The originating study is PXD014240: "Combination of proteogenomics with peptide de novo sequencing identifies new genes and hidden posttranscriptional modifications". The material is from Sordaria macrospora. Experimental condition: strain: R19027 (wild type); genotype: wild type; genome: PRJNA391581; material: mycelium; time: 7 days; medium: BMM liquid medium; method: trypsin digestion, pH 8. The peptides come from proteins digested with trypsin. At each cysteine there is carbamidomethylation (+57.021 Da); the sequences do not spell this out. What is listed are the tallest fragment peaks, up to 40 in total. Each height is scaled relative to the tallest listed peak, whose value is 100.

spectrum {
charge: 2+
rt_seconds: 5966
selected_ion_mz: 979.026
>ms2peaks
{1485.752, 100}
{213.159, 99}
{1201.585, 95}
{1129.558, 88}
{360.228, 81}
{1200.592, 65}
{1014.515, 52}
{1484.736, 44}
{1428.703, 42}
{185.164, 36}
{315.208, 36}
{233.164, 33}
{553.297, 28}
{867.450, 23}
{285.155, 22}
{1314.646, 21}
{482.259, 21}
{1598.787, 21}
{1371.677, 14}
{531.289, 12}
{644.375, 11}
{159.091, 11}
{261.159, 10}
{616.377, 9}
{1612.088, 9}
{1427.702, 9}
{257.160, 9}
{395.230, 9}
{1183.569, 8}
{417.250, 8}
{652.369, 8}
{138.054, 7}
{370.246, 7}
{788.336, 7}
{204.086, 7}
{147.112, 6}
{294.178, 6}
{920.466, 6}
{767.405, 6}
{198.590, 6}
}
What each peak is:
213.159 b2
1201.585 y11 iso1
1129.558 y10
360.228 b3
1200.592 y11
1014.515 y9
1484.736 y15
185.164 a2
233.164 internal LF-CO
553.297 y5
867.450 y8
285.155 internal NVA
482.259 y4
644.375 b7
261.159 internal LF
616.377 a7
1427.702 y14
395.230 y3
1183.569 y11-NH3
652.369 y6
147.112 y1
294.178 y2
Hits: {"VLFIGGGIAN[Deamidated]FTNVASTFK": 0.98}
PTMs: deamidation on N10
Monoisotopic mass: 1956.0357 Da
Matched intensity: 70%
Bond coverage: 15 of 18
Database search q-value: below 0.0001
From protein: ATP citrate synthase (acl2, A0A8S8ZNP2)
Protein's organism: Sordaria macrospora
Observed mass: 1956.037 Da